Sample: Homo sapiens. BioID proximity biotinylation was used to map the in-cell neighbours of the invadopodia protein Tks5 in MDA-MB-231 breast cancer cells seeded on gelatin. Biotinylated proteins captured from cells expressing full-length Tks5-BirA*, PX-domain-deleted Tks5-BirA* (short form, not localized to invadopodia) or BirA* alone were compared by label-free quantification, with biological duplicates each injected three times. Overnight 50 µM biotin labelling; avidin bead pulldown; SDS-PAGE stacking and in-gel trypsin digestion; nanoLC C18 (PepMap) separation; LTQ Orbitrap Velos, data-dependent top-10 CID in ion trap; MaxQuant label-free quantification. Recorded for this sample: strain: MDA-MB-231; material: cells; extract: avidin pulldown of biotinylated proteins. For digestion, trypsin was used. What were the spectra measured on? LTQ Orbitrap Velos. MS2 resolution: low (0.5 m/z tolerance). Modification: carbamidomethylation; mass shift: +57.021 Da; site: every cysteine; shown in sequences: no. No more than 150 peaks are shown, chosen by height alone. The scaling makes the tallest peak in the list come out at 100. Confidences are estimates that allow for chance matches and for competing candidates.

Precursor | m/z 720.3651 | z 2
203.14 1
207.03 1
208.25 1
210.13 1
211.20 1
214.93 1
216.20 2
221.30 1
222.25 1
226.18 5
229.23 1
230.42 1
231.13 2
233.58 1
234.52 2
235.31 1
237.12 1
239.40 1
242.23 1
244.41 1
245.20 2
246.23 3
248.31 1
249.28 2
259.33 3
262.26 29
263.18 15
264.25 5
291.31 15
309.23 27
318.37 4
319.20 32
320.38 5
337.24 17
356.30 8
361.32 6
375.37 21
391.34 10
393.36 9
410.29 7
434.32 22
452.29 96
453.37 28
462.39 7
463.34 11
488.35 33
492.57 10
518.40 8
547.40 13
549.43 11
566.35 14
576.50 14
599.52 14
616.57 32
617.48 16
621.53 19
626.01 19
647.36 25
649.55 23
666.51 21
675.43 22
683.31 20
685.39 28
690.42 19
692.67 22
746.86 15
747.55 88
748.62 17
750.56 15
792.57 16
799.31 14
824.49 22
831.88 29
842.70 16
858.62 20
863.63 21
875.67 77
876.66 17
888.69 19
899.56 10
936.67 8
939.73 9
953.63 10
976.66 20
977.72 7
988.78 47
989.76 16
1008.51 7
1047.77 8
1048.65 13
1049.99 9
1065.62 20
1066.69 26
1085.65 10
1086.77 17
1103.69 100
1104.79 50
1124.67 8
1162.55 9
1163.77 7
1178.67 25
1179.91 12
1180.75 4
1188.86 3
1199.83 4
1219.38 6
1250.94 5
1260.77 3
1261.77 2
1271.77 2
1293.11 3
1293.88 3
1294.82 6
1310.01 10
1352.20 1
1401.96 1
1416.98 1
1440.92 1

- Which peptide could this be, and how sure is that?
  [+42.0106]-FFDLQMQLLDK
Est. probability: 85%

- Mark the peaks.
  y2-NH3 at 245.20, y2 at 262.26, a2 at 309.23, b2-H2O at 319.20, b2 at 337.24, y3 at 375.37, b3-H2O at 434.32, b3 at 452.29, b3 iso1 at 453.37, y4 at 488.35, b4-H2O at 547.40, y5 at 616.57, y5 iso1 at 617.48, y10 2+ at 626.01, b5-H2O at 675.43, y6 at 747.55, y6 iso1 at 748.62, b6 at 824.49, y7 at 875.67, y7 iso1 at 876.66, y8 at 988.78, y8 iso1 at 989.76, b8-NH3 at 1048.65, b8 at 1065.62, y9-H2O at 1085.65, y9 at 1103.69, y9 iso1 at 1104.79, b9 at 1178.67, b10 at 1293.88

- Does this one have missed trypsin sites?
  No site was missed.

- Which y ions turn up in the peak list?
  y2, y3, y4, y5, y6, y7, y8, y9 and y10.

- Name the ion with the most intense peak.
  The ion y9 accounts for m/z 1103.69: the last 9 residues (DLQMQLLDK), charge 1+.

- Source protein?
  SH3 and PX domain-containing protein 2A (SH3PXD2A, Q5TCZ1), residues 47 to 57.